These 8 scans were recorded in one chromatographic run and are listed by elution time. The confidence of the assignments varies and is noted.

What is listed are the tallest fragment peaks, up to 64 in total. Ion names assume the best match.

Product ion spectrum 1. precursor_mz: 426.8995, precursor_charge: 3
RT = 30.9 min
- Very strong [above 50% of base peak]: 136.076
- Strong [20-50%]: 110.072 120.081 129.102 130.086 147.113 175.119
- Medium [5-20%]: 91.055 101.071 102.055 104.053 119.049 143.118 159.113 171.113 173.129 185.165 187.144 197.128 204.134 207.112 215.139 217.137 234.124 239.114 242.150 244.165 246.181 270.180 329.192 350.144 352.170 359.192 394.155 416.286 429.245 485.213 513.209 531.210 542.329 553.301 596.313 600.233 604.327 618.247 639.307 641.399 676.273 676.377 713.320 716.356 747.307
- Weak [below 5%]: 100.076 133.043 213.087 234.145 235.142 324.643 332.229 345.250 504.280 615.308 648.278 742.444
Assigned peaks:
147.113 → y(1) +K
246.181 → y(2) +V
345.250 → y(3) +V
173.129 → y(3)++
416.286 → y(4) +A
129.102 → y(1)-H2O
130.086 → y(1)-NH3
213.087 → b(2)-NH3
350.144 → b(3)-NH3
513.209 → b(4)-NH3
676.273 → b(5)-NH3
747.307 → b(6)-NH3
101.071 → a(1)
143.118 → int(AV-CO)
171.113 → int(AV)
239.114 → int(TH)
242.150 → int(AVA)
270.180 → int(VAV)
110.072 → imm. H
136.076 → imm. Y
Call: QTHYYAVAVVK, 80%

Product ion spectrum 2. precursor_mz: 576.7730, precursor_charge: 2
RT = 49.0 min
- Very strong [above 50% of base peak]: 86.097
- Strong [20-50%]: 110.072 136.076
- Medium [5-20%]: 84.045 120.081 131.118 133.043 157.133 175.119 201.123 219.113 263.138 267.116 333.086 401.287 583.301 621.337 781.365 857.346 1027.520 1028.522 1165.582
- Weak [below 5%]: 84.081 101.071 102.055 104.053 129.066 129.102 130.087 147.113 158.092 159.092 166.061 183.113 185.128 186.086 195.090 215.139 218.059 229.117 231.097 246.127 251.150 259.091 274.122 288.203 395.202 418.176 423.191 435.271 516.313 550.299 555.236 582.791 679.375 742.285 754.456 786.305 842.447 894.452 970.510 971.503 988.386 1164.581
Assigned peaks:
175.119 → y(1) +R
435.271 → y(3) +LF
550.299 → y(4) +D
621.337 → y(5) +A
781.365 → y(6) +C(cam)
894.452 → y(7) +L
259.091 → b(2) +EE
158.092 → y(1)-NH3
102.055 → a(1)
231.097 → a(2)
84.045 → imm. E-H2O
86.097 → imm. L/I
120.081 → imm. F
133.043 → imm. C(cam)
Call: EELC(cam)ADLFR, 85%

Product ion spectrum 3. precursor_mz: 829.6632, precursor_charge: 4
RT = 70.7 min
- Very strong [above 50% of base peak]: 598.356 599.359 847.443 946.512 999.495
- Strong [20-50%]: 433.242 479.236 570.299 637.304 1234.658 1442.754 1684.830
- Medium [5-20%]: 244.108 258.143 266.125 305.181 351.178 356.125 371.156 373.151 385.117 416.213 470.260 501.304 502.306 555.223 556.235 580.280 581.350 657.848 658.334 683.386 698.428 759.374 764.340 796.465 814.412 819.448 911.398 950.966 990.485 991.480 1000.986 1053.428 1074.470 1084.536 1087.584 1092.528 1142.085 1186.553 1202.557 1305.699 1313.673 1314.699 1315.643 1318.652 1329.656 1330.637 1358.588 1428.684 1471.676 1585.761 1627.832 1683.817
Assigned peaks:
305.181 → y(3) +GTK
433.242 → y(4) +Q
570.299 → y(5) +H
683.386 → y(6) +I
796.465 → y(7) +L
1087.584 → y(9) +YQ
1234.658 → y(10) +F
1305.699 → y(11) +A
1442.754 → y(12) +H
1627.832 → y(14) +GQ
814.412 → y(14)++
950.966 → y(17)++ +GTN(deam)
999.495 → y(18)++ +P
1092.528 → y(20)++ +GE
351.178 → b(3) +VNH
479.236 → b(4) +Q
580.280 → b(5) +T
637.304 → b(6) +G
847.443 → b(8) +PI
946.512 → b(9) +V
1318.652 → b(12) +WGE
416.213 → y(4)-NH3
990.485 → y(18)-H2O++
819.448 → a(8)
244.108 → int(WG)
266.125 → int(HQ)
371.156 → int(PGTN(deam))
373.151 → int(WGE)
556.235 → int(PGTN(deam)GQ)
Call: VNHQTGPIVWGEPGTN(deam)GQHAFYQLIHQGTK, 95%

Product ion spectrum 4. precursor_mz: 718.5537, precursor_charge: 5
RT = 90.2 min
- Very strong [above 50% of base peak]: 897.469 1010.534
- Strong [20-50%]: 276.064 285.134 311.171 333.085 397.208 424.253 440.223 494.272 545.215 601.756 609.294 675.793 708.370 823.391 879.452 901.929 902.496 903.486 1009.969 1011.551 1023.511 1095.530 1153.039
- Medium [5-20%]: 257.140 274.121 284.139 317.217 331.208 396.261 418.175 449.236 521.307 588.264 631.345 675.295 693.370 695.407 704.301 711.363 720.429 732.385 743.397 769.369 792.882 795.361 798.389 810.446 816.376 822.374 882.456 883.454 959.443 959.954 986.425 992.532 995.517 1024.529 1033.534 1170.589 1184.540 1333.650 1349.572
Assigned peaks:
317.217 → y(3) +VAK
631.345 → y(6) +AEN
732.385 → y(7) +T
902.496 → y(9) +GI
1033.534 → y(10) +M
1170.589 → y(11) +H
1333.650 → y(12) +Y
792.882 → y(14)++ +HN
901.929 → y(16)++ +AF
959.443 → y(17)++ +D
1009.969 → y(18)++ +T
695.407 → b(7)
897.469 → b(9) +DS
449.236 → b(9)++
397.208 → b(4)-NH3
879.452 → b(9)-H2O
992.532 → b(10)-H2O
333.085 → int(C(cam)DG)
Call: VGEKPLADSILC(cam)DGLTDAFHNYHMGITAENVAK as its M+2 isotope, 90%

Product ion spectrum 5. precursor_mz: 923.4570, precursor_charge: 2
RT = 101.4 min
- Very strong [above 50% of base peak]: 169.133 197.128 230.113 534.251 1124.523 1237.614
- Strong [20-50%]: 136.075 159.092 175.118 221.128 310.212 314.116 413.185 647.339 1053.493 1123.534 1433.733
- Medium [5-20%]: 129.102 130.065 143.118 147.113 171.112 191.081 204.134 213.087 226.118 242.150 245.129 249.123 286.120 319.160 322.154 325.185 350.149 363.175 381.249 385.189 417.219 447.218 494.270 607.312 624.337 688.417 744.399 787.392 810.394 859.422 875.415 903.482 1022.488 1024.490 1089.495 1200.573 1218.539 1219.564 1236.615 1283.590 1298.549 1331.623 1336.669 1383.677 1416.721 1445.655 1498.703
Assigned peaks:
147.113 → y(1) +K
204.134 → y(2) +G
319.160 → y(3) +D
447.218 → y(4) +Q
534.251 → y(5) +S
647.339 → y(6) +L
810.394 → y(7) +Y
1053.493 → y(9) +EN
1124.523 → y(10) +A
1237.614 → y(11) +L
1336.669 → y(12) +V
1433.733 → y(13) +P
314.116 → b(3) +C(pyrocam)GL
413.185 → b(4) +V
129.102 → y(1)-H2O
1416.721 → y(13)-NH3
286.120 → a(3)
385.189 → a(4)
310.212 → int(LVP)
381.249 → int(PVLA)
624.337 → int(PVLAEN)
136.075 → imm. Y
Call: C(pyrocam)GLVPVLAENYLSQDGK, 70%

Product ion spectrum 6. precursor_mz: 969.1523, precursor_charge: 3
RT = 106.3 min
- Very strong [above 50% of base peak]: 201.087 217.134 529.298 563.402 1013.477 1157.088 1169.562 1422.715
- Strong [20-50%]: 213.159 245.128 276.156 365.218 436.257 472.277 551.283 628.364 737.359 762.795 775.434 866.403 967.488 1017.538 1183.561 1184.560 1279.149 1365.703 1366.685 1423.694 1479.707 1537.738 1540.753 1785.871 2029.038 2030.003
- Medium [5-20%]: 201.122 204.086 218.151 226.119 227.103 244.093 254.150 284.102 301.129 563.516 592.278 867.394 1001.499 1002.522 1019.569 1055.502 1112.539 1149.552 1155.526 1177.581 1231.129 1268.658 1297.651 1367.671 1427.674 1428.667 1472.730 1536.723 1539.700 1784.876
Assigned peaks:
276.156 → y(2) +EK
472.277 → y(4) +PV
529.298 → y(5) +G
628.364 → y(6) +V
775.434 → y(7) +F
1017.538 → y(9) +NQ
1157.088 → y(20)++
1279.149 → y(22)++ +PF
201.087 → b(2) +EA
592.278 → b(5) +FPF
254.150 → int(VGP)
Call: EAFPFPEISRDELNEINQFVGPVEK as its M+1 isotope, 90%

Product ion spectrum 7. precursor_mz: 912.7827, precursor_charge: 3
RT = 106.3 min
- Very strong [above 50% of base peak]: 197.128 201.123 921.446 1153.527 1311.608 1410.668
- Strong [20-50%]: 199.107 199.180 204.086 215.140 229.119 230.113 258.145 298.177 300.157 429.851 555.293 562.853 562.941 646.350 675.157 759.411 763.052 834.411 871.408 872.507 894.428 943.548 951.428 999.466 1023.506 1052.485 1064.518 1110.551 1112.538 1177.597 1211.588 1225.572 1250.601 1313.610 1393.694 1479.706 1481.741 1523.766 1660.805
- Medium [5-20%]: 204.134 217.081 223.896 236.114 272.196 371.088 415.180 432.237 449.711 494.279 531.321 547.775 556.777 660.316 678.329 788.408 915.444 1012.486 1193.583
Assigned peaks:
678.329 → y(5)
834.411 → y(7) +GV
921.446 → y(8) +S
1052.485 → y(9) +M
1153.527 → y(10) +T
1311.608 → y(12) +SA
1410.668 → y(13) +V
1523.766 → y(14) +L
1660.805 → y(15) +H
215.140 → b(2) +LT
660.316 → y(5)-H2O
197.128 → b(2)-H2O
298.177 → b(3)-H2O
258.145 → int(VSA)
300.157 → int(TTP)
Call: LTTPTYGDLNHLVSATMSGVT(fo)TC(cam)LR, 20% / LTTPTYGDLNHLVSATMSGVTT(fo)C(cam)LR, 20%

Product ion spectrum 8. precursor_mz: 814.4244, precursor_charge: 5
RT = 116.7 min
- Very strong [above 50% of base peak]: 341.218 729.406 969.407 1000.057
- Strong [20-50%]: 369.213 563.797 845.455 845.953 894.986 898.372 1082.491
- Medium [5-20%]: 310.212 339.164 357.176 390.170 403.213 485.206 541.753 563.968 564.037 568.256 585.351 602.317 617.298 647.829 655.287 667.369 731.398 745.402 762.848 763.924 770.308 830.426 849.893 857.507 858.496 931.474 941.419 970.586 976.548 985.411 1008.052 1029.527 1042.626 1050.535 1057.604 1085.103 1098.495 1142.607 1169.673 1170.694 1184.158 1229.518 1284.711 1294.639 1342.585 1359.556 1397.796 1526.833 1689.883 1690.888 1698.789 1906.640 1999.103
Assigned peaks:
403.213 → y(3) +PMR
729.406 → y(6) +PTK
857.507 → y(7) +K
970.586 → y(8) +L
1169.673 → y(10) +QA
585.351 → y(10)++
1284.711 → y(11) +D
1397.796 → y(12) +L
1526.833 → y(13) +E
763.924 → y(13)++
1689.883 → y(14) +Y
845.455 → y(14)++
563.968 → y(14)+++
894.986 → y(15)++ +V
1999.103 → y(17) +PI
1000.057 → y(17)++
1085.103 → y(19)++ +GI
1184.158 → y(21)++ +PT
568.256 → b(5)
655.287 → b(6) +S
770.308 → b(7) +D
898.372 → b(8) +Q
969.407 → b(9) +A
485.206 → b(9)++
1082.491 → b(10) +I
541.753 → b(10)++
1229.518 → b(11) +M(ox)
1698.789 → b(15)
849.893 → b(15)++
941.419 → a(9)
310.212 → int(PIV)
339.164 → int(ELN-H2O)
341.218 → int(LNL)
357.176 → int(ELN)
369.213 → int(LPTG)
390.170 → int(IM(ox)E)
602.317 → int(PIVYE)
845.953 → y(14)++ M+1
1690.888 → y(14) M+1
Call: HLEGMSDQAIM(ox)ELNLPTGIPIVYELDQALKPTKPMR as its M+3 isotope, 99%

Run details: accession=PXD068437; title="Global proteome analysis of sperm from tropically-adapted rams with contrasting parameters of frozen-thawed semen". The sample material stems from Ovis aries. Label-free shotgun proteomics of sperm from tropically adapted hair rams classified as high or low semen freezability based on the loss of post-thaw motility. Each ram contributed two pooled sperm samples, from odd- and even-numbered collection days, each run in technical duplicate. The aim was to find proteins linked to sperm cryotolerance. Experimental condition: strain: hair sheep. Proteolytic enzyme: trypsin. The experiment used Q Exactive Plus as its mass spectrometer.